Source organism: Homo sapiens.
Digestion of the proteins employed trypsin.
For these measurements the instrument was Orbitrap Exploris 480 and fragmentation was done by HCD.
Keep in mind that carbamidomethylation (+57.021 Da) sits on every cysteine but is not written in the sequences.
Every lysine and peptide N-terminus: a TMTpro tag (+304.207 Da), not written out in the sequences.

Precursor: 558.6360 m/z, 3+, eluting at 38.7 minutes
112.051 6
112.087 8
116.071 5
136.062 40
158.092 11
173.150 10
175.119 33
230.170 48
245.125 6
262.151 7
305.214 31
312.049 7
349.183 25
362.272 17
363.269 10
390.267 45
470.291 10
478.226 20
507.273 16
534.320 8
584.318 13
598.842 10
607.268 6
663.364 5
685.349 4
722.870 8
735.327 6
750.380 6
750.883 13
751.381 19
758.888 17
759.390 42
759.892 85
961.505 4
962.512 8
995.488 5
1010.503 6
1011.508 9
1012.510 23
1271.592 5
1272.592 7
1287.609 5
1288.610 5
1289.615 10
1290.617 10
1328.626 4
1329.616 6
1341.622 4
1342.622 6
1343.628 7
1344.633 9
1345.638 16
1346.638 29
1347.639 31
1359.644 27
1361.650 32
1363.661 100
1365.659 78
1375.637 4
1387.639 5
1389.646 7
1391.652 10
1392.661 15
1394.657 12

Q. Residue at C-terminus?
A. R, arginine.

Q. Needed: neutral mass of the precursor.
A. 1672.886 Da, calculated as (m/z − 1.00728) × 3.

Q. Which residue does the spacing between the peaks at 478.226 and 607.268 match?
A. Gap 129.042: glutamate (E), residue mass 129.043.

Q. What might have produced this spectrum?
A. SDKQEESSR, 0.99

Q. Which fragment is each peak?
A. 175.119: y1; 262.151: y2; 349.183: y3; 478.226: y4; 607.268: y5; 735.327: y6; 584.318: y7^2; 507.273: b2; 470.291: b3^2; 534.320: b4^2; 598.842: b5^2; 663.364: b6^2; 158.092: y1-NH3; 245.125: y2-NH3; 112.087: imm. R-NH3; 305.214: intact tag

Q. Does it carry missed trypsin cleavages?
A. Yes: after K3 (1 in all).

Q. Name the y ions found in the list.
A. y1, y2, y3, y4, y5, y6 and y7.